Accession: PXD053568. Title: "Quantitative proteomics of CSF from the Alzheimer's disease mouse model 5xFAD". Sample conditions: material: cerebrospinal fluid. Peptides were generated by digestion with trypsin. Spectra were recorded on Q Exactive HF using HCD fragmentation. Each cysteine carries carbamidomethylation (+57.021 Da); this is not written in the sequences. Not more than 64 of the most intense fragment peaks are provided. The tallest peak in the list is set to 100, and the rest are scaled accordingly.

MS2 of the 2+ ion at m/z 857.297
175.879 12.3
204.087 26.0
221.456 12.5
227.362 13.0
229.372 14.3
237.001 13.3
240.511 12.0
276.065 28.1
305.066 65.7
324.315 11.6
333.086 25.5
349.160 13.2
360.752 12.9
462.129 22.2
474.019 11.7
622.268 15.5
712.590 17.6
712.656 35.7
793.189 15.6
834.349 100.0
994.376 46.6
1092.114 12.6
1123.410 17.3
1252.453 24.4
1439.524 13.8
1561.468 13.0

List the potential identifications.
- CDGEEECPDGSDESK (prob. 99%)

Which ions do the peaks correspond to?
276.065 b2; 333.086 b3; 462.129 b4; 622.268 y6; 834.349 y8; 994.376 y9; 1252.453 y11

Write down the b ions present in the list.
b2, b3 and b4.